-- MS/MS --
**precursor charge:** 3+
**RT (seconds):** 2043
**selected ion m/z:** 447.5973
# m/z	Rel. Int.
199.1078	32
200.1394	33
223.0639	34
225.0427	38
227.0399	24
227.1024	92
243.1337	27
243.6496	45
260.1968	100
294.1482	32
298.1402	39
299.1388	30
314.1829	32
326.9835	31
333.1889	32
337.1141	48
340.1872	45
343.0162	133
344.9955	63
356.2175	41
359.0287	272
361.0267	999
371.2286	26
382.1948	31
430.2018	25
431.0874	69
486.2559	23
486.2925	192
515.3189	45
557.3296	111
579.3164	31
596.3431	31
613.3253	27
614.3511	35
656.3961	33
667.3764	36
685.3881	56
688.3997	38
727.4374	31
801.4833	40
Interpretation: AKIEATAVAPELK
ID confidence: secure, 99%
Modified residues: none
Elemental formula: C60H105N15O19
Theoretical neutral mass: 1339.7711 Da
Precursor mass error: -0.8 ppm
Intensity explained: 26%
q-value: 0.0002
Protein's organism: Chlorobaculum tepidum
Residues whose order the peaks leave open: A1-K2, I3-T6, P10-E11, L12-K13
Annotated peaks: 200.1394 = b2+ | 243.6496 = y4++ | 260.1968 = y2+ | 298.1402 = int(APE) | 340.1872 = int(PEL) | 371.2286 = y3-H2O+ | 486.2925 = y4+ | 557.3296 = y5+ | 596.3431 = b6-H2O+ | 614.3511 = b6+ | 656.3961 = y6+ | 667.3764 = b7-H2O+ | 685.3881 = b7+ | 727.4374 = y7+

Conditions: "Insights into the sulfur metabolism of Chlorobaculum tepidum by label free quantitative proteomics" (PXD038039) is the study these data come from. Material from Chlorobaculum tepidum TLS was analysed. The sample: material: extracellular sulfur globules; time: 20 hours post incubation. The peptides result from digestion with trypsin. The spectra were recorded with HCD fragmentation.